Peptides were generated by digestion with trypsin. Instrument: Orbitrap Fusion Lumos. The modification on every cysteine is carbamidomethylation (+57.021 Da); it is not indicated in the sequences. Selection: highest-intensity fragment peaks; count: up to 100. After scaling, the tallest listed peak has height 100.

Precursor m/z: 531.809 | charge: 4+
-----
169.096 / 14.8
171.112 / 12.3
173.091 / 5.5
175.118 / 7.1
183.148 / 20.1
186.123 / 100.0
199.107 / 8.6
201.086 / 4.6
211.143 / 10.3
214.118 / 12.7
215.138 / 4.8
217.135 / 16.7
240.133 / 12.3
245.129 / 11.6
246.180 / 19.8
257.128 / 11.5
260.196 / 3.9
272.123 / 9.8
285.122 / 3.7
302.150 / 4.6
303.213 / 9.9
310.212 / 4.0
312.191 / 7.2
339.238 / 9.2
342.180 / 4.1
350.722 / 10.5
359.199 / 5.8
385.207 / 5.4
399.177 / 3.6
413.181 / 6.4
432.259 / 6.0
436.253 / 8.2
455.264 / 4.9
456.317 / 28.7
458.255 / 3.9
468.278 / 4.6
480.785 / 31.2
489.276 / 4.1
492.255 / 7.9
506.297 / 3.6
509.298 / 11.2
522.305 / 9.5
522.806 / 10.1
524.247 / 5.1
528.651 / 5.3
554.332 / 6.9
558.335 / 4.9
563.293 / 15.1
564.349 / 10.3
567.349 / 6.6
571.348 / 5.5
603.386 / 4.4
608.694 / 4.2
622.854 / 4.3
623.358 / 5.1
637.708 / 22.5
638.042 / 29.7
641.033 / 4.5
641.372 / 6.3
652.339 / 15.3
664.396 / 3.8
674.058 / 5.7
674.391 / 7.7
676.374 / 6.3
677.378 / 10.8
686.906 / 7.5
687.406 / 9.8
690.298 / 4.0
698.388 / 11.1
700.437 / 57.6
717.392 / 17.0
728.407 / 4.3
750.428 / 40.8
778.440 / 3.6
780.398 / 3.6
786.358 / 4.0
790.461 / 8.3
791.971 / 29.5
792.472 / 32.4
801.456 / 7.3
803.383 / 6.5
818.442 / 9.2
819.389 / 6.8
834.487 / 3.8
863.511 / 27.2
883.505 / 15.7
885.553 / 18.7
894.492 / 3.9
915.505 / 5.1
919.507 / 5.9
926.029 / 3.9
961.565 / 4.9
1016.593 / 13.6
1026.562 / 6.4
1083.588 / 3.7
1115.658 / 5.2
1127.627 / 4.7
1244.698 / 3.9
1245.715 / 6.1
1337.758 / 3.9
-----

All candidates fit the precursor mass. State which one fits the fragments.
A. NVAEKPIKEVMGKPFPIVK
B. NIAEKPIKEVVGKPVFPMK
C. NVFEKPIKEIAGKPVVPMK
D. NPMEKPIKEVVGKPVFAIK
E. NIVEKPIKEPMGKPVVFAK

Answer A: NVAEKPIKEVMGKPFPIVK.

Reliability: confident
Peak annotations: y2 at 246.180, y4 at 456.317, y5 at 603.386, y6 at 700.437, y6²⁺ at 350.722, y8 at 885.553, y9 at 1016.593, y10 at 1115.658, y10²⁺ at 558.335, y11 at 1244.698, y11²⁺ at 622.854, y12²⁺ at 686.906, y14²⁺ at 791.971, y17³⁺ at 637.708, b2 at 214.118, a2 at 186.123, int PIV at 310.212, int KPI at 339.238, int PFP at 342.180, int PFPI at 455.264, int EKPI at 468.278, int PFPIV at 554.332, int PIKEV at 567.349, int PIKEVM at 698.388, y11²⁺ 13C at 623.358, y17³⁺ 13C at 638.042, y12²⁺ 13C at 687.406, y14²⁺ 13C at 792.472
Apparently also in the isolation window: AAELIAGPYR (2+, m/z 530.79): y1 at 175.118, b3 at 272.123, b4 at 385.207, y4 at 492.255, y5 at 563.293, y6 at 676.374